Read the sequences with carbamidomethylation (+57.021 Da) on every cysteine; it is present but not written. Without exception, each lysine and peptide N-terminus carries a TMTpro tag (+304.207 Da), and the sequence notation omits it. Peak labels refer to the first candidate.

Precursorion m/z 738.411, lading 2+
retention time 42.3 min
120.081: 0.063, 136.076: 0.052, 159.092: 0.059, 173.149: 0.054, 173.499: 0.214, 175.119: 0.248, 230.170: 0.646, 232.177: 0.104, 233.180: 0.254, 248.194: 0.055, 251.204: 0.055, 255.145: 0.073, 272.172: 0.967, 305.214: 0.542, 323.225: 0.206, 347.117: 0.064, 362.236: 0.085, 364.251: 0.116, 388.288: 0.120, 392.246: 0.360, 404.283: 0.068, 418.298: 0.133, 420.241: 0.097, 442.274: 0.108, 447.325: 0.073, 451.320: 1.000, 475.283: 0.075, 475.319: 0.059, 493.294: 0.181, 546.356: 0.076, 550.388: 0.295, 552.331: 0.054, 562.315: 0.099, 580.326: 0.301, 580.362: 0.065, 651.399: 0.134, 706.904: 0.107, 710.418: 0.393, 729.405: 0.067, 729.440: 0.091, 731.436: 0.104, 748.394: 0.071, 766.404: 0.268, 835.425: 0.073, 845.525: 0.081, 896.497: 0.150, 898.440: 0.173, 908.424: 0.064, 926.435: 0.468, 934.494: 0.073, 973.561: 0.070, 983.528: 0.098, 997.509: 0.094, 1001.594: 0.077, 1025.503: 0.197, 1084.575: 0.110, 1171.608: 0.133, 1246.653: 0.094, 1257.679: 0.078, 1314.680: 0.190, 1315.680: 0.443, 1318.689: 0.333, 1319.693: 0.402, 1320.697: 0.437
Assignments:
- 159.092: imm. W
- 305.214: whole tag
- 364.251: a1
- 392.246: b1
- 451.320: y1
- 475.283: b2-H2O
- 493.294: b2
- 550.388: y2
- 552.331: a3
- 562.315: b3-H2O
- 580.326: b3
- 710.418: y3
- 729.405: prec-H2O^2
- 748.394: b4-H2O
- 766.404: b4
- 896.497: y4
- 898.440: a5
- 908.424: b5-H2O
- 926.435: b5
- 983.528: y5
- 997.509: a6
- 1025.503: b6
- 1084.575: y6
Possible identities: {"STSWCVK": "secure"}
Elemental formula: C53[13C]14H108N12[15N]4O18S; Calculated monoisotopic mass: 1474.8099 Da; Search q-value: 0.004; Protein match: Sortilin-related VPS10 domain containing receptor 2 (Sorcs2, D3ZW09); Organism: Rattus norvegicus; Neutral mass: 1474.807 Da; Residues the ladder does not order: none

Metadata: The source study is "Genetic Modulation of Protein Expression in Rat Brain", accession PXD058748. The sample was obtained from Rattus norvegicus. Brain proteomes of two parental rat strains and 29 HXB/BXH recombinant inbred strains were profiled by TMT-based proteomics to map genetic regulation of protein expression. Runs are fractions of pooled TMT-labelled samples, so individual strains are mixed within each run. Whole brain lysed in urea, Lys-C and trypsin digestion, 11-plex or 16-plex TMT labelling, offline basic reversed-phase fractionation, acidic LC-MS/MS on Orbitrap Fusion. Sample conditions: material: whole brain. Peptides were generated by digestion with trypsin. MS instrument: Orbitrap Fusion | fragmentation: HCD.